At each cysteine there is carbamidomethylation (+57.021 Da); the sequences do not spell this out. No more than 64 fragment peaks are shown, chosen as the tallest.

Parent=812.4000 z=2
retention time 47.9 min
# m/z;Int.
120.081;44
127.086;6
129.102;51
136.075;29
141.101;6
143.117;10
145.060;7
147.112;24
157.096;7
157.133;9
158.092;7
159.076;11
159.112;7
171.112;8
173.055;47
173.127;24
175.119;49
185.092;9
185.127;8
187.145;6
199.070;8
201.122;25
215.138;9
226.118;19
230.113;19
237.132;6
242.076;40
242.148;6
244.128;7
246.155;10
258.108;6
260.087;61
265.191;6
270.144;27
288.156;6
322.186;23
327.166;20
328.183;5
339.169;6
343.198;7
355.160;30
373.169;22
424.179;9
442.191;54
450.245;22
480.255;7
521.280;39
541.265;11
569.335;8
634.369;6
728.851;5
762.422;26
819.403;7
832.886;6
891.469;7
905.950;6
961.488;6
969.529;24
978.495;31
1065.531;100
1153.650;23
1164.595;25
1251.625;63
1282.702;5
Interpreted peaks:
ion	m/z
y_1	175.119
y_2	322.186
y_3	450.245
y_4	521.280
y_5	634.369
y_6	762.422
y_7	891.469
y_8	978.495
y_9	1065.531
y_10	1164.595
y_11	1251.625
b_1	173.055
b_2	260.087
b_3	373.169
y_1-NH3	158.092
b_2-H2O	242.076
b_3-H2O	355.160
b_4-H2O	442.191
b_5-H2O	541.265
a_1	145.060
int(LA-CO)	157.133
int(SI-CO)	173.127
int(LA)	185.127
int(SI)	201.122
int(EQ-CO)	230.113
int(QL)	242.148
int(EQ)	258.108
int(SIS-H2O)	270.144
int(SIS)	288.156
imm(F)	120.081
Proposed peptide: (+43.01)-ESISVSSEQLAQFR
Estimated confidence: 0.99
Modifications: carbamylation on the N-terminus; Elemental formula: C68H110N20O26; Bonds covered: 13 of 13; Protein match: Carbonic anhydrase 1 (CA1, P00915); Position in protein: 215-228; Taxon: Homo sapiens

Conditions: Material from Homo sapiens was analysed. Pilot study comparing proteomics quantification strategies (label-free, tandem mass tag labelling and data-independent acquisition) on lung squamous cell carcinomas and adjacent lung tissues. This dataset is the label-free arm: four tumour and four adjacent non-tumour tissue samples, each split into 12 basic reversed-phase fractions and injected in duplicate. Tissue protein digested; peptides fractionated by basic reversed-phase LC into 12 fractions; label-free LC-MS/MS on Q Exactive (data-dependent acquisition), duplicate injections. Sample conditions: material: lung tissue; clinical group: adjacent non-tumor lung; method: label-free LC-MS/MS, Q Exactive, basic reversed-phase fractionation; fraction: bRPLC fraction 01. The sample was digested using trypsin. Fragmentation was done with HCD.